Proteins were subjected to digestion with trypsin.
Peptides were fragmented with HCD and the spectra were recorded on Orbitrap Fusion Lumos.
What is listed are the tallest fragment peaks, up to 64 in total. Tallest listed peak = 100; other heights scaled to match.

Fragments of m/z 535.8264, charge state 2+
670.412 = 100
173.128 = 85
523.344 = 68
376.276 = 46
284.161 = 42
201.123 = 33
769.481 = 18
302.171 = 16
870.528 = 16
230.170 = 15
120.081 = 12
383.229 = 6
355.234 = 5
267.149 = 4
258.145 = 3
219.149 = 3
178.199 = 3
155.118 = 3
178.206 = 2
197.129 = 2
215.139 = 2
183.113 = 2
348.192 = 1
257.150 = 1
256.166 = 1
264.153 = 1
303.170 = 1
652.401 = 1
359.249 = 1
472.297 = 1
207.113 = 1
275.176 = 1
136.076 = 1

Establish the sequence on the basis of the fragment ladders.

The precursor's neutral mass is 1069.638 Da, given m/z 535.8264 and charge 2+.

The y ions, taken from the C-terminus, build up from water plus a proton (19.018):
y1 376.276: +357.258 = K(+229.16)
y2 523.344: +147.068 = F
y3 670.412: +147.068 = F
y4 769.481: +99.069 = V
y5 870.528: +101.047 = T
Mass difference, last y ion to MH+: 200.12 = tentatively L/I + S, or T + V, order unknown

b series, N-terminal residue first, counted from a proton (1.007):
b2 201.123: +200.116 = tentatively L/I + S, or T + V, order unknown
b3 302.171: +101.048 = T

What the steps support is [gap 200.116]TVFFK(+229.16); they leave the rest open.

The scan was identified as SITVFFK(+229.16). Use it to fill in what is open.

Gap 200.116 -> SI (200.116)
Its calculated mass is 1069.637 Da, and the precursor gives 1069.638.

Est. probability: 0.99
Assigned peaks:
| m/z | ion |
|---|---|
| 670.41 | y(3) |
| 173.13 | a(2) |
| 523.34 | y(2) |
| 376.28 | y(1) |
| 284.16 | b(3)-H2O |
| 201.12 | b(2) |
| 769.48 | y(4) |
| 302.17 | b(3) |
| 870.53 | y(5) |
| 230.17 | whole tag |
| 120.08 | imm. F |
| 383.23 | b(4)-H2O |
| 197.13 | IT-H2O internal |
| 215.14 | IT internal |
| 183.11 | b(2)-H2O |
| 348.19 | TVF internal |
| 652.40 | y(3)-H2O |
| 359.25 | y(1)-NH3 |